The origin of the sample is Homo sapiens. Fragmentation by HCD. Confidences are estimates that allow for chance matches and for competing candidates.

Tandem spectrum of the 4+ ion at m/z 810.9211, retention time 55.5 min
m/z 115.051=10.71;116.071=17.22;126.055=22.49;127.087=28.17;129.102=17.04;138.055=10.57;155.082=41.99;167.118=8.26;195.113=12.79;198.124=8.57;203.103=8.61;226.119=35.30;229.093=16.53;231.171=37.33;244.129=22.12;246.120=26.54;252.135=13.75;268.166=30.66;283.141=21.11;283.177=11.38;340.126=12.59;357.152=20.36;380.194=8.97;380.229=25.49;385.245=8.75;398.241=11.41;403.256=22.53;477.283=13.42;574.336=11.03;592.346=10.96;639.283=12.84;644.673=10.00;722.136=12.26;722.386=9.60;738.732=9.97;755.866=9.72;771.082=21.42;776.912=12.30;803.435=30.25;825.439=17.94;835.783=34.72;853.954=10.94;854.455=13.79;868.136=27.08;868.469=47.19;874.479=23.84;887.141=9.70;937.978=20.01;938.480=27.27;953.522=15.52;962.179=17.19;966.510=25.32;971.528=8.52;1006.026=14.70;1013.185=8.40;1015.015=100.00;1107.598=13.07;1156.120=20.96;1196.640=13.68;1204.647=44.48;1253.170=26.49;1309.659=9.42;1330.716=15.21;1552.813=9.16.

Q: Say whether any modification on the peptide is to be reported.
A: No, nothing to report.

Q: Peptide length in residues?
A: Number of residues: 34.

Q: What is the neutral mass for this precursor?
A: From (m/z − 1.00728) × 4 we get 3239.655 Da.

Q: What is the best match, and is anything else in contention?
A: GGNQPQGPPPPPGKPQGPPPQGGNKPQGPPPPGK - 0.99

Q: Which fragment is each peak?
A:
115.051: b2
129.102: y1-H2O
229.093: b3
252.135: int. GPP
283.141: int. PQG
283.177: y3-H2O
340.126: b4-NH3
357.152: b4
380.194: int. PQGP
380.229: y4-H2O
398.241: y4
477.283: int. PPPGK
574.336: int. PPPPGK
592.346: y6
639.283: b7
644.673: y20 3+
738.732: y23 3+
771.082: y24 3+
776.912: y16 2+
803.435: y25 3+
825.439: y17 2+
835.783: y26 3+
853.954: y18 2+
854.455: y18 2+ iso1
868.136: y27 3+
868.469: y27 3+ iso1
874.479: y9
887.141: y28 3+
962.179: y30 3+
966.510: y20 2+
1013.185: b32 3+
1107.598: y23 2+
1156.120: y24 2+
1204.647: y25 2+
1253.170: y26 2+
1309.659: b14
1552.813: y16